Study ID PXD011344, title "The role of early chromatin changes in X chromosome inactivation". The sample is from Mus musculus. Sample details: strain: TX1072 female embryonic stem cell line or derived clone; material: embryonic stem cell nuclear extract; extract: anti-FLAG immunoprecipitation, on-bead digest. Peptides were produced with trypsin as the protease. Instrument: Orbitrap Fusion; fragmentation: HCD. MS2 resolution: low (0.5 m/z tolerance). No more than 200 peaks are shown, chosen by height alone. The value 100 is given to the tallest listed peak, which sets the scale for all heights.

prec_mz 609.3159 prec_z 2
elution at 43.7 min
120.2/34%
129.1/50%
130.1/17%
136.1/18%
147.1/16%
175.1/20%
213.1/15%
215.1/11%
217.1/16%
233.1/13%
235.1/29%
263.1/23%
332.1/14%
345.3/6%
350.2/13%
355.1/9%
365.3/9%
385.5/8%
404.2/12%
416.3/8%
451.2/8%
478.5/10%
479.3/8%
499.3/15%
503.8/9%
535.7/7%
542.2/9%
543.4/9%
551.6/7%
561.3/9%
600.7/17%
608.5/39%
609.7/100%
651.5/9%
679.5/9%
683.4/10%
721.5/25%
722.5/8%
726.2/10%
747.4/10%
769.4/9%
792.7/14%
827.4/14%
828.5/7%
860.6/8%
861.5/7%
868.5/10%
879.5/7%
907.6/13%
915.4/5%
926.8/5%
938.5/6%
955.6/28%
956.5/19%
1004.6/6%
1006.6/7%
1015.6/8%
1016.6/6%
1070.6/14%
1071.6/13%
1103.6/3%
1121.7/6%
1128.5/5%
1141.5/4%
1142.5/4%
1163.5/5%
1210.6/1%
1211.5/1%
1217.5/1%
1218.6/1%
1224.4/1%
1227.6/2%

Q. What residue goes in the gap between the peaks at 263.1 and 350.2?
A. The separation is 87.1, consistent with serine (S) at residue mass 87.0.

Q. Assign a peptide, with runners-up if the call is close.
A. FDSFLGFKEK
How sure: 0.99

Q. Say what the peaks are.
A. 129.1 is y1-H2O, 147.1 is y1, 235.1 is a2, 263.1 is b2, 332.1 is b3-H2O, 350.2 is b3, 404.2 is y3, 478.5 is y8(2+), 600.7 is precursor-H2O(2+), 721.5 is y6, 722.5 is y6 M+1, 868.5 is y7, 955.6 is y8, 956.5 is y8 M+1, 1070.6 is y9

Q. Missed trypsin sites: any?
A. 1 left uncut: after K8.

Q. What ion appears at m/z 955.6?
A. Peak at m/z 955.6, assigned y8: the last 8 residues (SFLGFKEK), charge 1+.

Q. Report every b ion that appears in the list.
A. b2 and b3.

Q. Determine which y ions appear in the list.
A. y1, y3, y6, y7, y8 and y9.